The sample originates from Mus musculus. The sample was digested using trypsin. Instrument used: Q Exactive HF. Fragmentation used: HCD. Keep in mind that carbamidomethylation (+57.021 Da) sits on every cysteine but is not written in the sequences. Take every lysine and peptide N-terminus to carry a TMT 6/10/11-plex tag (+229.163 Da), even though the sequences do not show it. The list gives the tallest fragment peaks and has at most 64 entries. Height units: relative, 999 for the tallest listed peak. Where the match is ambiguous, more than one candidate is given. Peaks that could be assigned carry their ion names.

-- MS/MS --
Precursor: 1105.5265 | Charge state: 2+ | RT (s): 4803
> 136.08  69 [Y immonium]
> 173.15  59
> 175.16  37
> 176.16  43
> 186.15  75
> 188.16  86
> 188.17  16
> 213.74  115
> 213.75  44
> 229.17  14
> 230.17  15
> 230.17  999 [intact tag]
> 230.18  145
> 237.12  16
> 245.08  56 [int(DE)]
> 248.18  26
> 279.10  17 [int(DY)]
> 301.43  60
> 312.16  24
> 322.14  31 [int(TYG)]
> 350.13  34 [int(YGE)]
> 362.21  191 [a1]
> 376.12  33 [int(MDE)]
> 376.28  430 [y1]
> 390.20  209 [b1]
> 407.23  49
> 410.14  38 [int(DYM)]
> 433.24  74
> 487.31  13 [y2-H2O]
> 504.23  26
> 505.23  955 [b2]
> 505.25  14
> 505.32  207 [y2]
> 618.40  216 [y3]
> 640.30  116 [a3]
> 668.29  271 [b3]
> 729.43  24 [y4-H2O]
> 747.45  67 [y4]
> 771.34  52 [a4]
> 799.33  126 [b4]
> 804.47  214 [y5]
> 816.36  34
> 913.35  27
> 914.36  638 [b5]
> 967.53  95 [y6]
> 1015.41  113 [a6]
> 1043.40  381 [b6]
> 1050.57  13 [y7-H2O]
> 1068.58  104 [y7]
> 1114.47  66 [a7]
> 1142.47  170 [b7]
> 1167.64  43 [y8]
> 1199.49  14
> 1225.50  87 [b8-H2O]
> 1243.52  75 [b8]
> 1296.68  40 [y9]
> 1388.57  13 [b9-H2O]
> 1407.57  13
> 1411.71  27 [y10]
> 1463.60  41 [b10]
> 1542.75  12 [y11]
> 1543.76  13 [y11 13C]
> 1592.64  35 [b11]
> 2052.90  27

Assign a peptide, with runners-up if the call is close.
{"CDYMDEVTYGELEK": 0.99}

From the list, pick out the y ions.
y1, y2, y3, y4, y5, y6, y7, y8, y9, y10 and y11.